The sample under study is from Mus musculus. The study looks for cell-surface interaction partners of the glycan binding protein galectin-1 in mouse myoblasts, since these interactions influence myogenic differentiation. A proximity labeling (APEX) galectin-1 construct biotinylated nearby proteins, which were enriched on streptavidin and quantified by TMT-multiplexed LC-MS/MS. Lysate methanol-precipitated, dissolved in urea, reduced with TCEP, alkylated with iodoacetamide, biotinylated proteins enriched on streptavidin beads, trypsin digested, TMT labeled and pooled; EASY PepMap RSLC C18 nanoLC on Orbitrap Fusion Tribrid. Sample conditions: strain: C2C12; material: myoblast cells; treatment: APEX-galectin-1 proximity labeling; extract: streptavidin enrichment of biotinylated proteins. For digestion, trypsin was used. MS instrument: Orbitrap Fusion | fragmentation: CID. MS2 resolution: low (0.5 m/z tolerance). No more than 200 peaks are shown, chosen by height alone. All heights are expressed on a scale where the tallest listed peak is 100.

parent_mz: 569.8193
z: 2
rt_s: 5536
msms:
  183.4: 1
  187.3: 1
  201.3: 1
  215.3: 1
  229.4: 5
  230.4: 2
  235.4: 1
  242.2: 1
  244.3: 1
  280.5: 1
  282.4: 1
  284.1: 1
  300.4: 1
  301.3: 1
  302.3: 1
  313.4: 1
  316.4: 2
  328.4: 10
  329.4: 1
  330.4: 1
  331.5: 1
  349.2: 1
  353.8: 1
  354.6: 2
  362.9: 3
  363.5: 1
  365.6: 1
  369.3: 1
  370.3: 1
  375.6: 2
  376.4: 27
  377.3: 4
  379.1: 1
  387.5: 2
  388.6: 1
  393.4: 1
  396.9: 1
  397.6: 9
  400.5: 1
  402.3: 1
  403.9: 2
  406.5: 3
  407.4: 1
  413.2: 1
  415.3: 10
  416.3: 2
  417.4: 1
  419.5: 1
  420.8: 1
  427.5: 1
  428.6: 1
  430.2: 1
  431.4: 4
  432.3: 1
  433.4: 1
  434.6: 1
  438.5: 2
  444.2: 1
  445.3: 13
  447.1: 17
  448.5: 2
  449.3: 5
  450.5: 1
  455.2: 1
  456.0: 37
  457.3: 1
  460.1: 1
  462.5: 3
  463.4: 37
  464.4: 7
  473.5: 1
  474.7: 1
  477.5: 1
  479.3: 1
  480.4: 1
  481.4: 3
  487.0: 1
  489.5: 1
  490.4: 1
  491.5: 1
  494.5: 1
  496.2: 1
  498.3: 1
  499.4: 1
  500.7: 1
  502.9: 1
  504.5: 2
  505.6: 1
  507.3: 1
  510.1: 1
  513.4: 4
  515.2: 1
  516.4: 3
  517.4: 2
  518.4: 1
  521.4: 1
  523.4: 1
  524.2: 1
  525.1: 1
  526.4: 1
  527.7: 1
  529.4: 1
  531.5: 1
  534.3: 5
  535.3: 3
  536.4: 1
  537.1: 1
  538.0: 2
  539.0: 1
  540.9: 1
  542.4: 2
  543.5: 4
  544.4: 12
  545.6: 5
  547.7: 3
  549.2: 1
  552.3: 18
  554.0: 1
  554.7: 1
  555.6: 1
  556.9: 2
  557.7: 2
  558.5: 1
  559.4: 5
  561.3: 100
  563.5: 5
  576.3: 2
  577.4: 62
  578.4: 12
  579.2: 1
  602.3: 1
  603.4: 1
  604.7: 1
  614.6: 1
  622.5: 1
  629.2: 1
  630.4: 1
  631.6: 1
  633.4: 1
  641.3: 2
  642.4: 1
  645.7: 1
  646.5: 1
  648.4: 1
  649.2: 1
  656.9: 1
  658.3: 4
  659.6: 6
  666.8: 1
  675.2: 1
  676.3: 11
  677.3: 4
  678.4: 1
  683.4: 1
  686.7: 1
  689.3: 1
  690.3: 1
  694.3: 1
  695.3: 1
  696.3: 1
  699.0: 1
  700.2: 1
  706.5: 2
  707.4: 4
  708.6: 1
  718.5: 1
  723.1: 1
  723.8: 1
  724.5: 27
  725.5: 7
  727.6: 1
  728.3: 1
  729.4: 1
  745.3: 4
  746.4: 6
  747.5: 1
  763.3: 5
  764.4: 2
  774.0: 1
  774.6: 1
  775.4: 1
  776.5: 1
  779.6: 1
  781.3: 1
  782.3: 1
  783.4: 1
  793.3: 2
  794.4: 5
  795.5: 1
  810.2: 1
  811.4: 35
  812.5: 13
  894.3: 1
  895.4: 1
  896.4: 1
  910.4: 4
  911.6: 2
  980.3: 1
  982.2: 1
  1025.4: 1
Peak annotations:
m/z 328.4: b(3)
m/z 362.9: y(4)^2
m/z 376.4: y(1)
m/z 377.3: y(1)+i
m/z 406.5: y(5)^2
m/z 415.3: b(4)
m/z 416.3: b(4)+i
m/z 445.3: y(2)-H2O
m/z 447.1: y(6)-H2O^2
m/z 456.0: y(6)^2
m/z 463.4: y(2)
m/z 464.4: y(2)+i
m/z 513.4: y(7)^2
m/z 534.3: a(5)
m/z 544.4: b(5)-H2O
m/z 545.6: b(5)-H2O+i
m/z 559.4: y(3)-H2O
m/z 577.4: y(3)
m/z 578.4: y(3)+i
m/z 676.3: b(6)
m/z 677.3: b(6)+i
m/z 706.5: y(4)-H2O
m/z 707.4: y(4)-NH3
m/z 708.6: y(4)-NH3+i
m/z 724.5: y(4)
m/z 725.5: y(4)+i
m/z 746.4: b(7)-NH3
m/z 747.5: b(7)-NH3+i
m/z 763.3: b(7)
m/z 764.4: b(7)+i
m/z 794.4: y(5)-NH3
m/z 795.5: y(5)-NH3+i
m/z 811.4: y(5)
m/z 812.5: y(5)+i
Candidate: IDVSFNSK(tmt)
Confidence in the match: firm
Modifications: a TMT 6/10/11-plex tag on K8; Chemical formula: C48[13C]4H84N11[15N]O16; Calculated monoisotopic mass: 1137.6233 Da; Matched intensity: 56%; Cleavages seen: 7 of 7; Residues whose order the peaks leave open: none